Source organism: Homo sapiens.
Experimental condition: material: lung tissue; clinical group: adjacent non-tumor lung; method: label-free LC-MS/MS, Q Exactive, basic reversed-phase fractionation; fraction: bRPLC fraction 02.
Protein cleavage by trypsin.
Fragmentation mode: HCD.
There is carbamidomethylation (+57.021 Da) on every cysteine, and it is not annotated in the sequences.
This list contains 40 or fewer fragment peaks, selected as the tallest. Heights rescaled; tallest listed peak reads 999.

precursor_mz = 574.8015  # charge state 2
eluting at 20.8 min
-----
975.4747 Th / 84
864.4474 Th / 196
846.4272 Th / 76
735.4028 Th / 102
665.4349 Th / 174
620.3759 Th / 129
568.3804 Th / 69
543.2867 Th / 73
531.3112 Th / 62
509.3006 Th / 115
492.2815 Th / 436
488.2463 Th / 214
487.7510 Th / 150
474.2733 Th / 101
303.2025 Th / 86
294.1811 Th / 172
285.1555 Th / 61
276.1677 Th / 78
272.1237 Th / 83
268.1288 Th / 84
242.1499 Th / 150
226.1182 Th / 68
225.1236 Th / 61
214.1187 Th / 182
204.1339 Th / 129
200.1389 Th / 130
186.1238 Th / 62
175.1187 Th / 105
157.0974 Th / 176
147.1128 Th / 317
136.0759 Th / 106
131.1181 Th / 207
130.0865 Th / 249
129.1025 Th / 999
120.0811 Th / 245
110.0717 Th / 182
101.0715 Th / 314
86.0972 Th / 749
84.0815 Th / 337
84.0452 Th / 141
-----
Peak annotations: 147.1128 is y1 +K, 294.1811 is y2 +F, 492.2815 is y4 +PT, 620.3759 is y5 +K, 735.4028 is y6 +D, 864.4474 is y7 +E, 157.0974 is b1 +(carb)-L, 285.1555 is b2 +Q, 130.0865 is y1-NH3, 474.2733 is y4-H2O, 846.4272 is y7-H2O, 975.4747 is y8-NH3, 487.7510 is y8-H2O 2+, 488.2463 is y8-NH3 2+, 268.1288 is b2-NH3, 129.1025 is a1, 84.0452 is imm(E-H2O), 84.0815 is imm(K-NH3), 86.0972 is imm(L/I), 101.0715 is imm(Q), 120.0811 is imm(F)
Suggested sequence: (carb)-LQEDKPTFK (0.99)
Chemical formula: C51H81N13O17
Protein: Caldesmon (CALD1, Q05682)
Measured neutral mass: 1147.588 Da
Order not shown by the fragments: P6-T7